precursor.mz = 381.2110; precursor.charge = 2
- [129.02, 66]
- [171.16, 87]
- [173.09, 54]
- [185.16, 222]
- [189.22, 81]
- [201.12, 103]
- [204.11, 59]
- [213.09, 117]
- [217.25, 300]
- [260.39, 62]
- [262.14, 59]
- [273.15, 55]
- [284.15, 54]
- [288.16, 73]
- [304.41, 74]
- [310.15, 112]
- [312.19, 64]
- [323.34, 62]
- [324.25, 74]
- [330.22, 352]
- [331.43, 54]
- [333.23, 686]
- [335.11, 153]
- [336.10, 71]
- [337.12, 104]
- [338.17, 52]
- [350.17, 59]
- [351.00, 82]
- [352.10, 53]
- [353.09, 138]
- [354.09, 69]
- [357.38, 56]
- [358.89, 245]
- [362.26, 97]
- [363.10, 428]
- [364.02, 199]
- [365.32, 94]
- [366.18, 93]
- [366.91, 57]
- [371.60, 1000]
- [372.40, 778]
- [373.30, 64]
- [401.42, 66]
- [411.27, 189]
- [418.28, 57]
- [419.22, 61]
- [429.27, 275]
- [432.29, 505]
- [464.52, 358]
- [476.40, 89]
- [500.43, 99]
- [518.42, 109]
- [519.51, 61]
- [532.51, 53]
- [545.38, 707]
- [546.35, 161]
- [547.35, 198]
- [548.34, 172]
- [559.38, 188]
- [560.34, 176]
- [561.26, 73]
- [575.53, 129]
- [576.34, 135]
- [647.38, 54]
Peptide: TDLVASR - 0.90
Mass error: -0.6 ppm
Intensity explained: 31%
Protein: Efflux transporter, HAE1 family, outer membrane efflux protein (MXAN_5030, Q1D2D8)
Protein's organism: Myxococcus xanthus
Measured neutral mass: 760.407 Da
Assigned peaks: y2 (262.14); b3-H2O (312.19); b3 (330.22); y3 (333.23); b4-H2O (411.27); b4 (429.27); y4 (432.29); b5 (500.43); y5 (545.38); y5 M+1 (546.35); a6 (559.38)

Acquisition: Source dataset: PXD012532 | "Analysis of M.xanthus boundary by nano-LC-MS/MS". Sampled organism(s): Myxococcus xanthus DK 1622. Experimental condition: strain: DK1622; material: colony cells from interaction zone; medium: CTT agar (1.5%); pairing: wild type with wild type (non-boundary); genotype: wild type. Proteolytic enzyme: trypsin. Instrument = LTQ Orbitrap Velos; fragmentation = CID. MS2 resolution: low (0.5 m/z tolerance).